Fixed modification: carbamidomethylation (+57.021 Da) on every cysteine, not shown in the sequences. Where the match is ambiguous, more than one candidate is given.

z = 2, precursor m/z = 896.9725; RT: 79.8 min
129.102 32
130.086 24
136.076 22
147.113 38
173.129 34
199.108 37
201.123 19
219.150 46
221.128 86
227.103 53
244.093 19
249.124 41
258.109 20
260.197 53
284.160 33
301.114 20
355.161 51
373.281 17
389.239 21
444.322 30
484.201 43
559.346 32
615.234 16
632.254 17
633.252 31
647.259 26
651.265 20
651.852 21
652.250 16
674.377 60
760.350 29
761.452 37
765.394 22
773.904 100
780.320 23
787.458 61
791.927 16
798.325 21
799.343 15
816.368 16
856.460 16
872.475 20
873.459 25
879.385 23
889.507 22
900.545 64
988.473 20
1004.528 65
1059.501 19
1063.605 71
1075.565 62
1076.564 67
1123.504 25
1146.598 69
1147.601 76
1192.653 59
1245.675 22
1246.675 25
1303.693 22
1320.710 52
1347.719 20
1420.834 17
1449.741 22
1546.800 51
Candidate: FVPEQEYLLDAVELK (secure)
Modified residues: none
Molecular formula: C84H129N17O26
Monoisotopic mass: 1791.9295 Da
Mass error: +0.5 ppm
Explained intensity: 45%
Backbone bonds with an ion: 12 of 14
Protein's organism: Segatella baroniae
Precursor neutral mass: 1791.930 Da
Annotated peaks: y_1-H2O 129.102; y_1-NH3 130.086; imm(Y) 136.076; y_1 147.113; a_2 219.150; y_2 260.197; internal-PEQ 355.161; y_3 389.239; internal-PEQE 484.201; y_5 559.346; y_11-H2O++ 651.852; y_6 674.377; internal-PEQEYL 760.350; y_13-NH3++ 765.394; y_13++ 773.904; y_7 787.458; y_8 900.545; b_8-H2O 988.473; y_9 1063.605; y_10 1192.653; y_11-NH3 1303.693; y_11 1320.710; y_12 1449.741; y_13 1546.800

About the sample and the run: The sample was obtained from Segatella baroniae B14. Experimental condition: strain: B14; material: cells; medium: M2-B. Protein digestion was performed with trypsin. Spectra were acquired by HCD fragmentation; the instrument was Q Exactive HF.